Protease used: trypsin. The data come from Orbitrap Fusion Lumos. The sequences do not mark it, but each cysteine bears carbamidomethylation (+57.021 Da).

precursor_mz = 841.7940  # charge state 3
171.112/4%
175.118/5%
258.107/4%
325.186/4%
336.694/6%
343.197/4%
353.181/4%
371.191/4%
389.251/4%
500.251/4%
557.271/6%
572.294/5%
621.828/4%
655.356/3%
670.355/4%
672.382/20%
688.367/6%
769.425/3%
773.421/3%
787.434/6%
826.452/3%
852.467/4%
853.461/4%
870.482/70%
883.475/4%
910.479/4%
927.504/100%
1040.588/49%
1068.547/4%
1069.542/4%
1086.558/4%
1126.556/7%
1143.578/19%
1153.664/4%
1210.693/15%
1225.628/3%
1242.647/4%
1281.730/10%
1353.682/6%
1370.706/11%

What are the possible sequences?
EAGLFGLVNNAGVAGIIGPTPWLTR
Conf.: almost certain
Alternatives: n/a

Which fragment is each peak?
171.112 internal-GL
175.118 y1
258.107 b3
336.694 y5²⁺
343.197 a4
353.181 b4-H2O
371.191 b4
389.251 y3
500.251 b5-H2O
557.271 b6-H2O
655.356 y5-NH3
670.355 b7-H2O
672.382 y5
688.367 b7
769.425 b8-H2O
787.434 b8
852.467 y7-H2O
853.461 y7-NH3
870.482 y7
910.479 y8-NH3
927.504 y8
1040.588 y9
1068.547 b11-H2O
1069.542 b11-H2O M+1
1086.558 b11
1126.556 b12-NH3
1143.578 b12
1153.664 y10
1210.693 y11
1225.628 b13-NH3
1242.647 b13
1281.730 y12
1353.682 b15-NH3
1370.706 b15

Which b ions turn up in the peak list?
b3, b4, b7, b8, b11, b12, b13 and b15.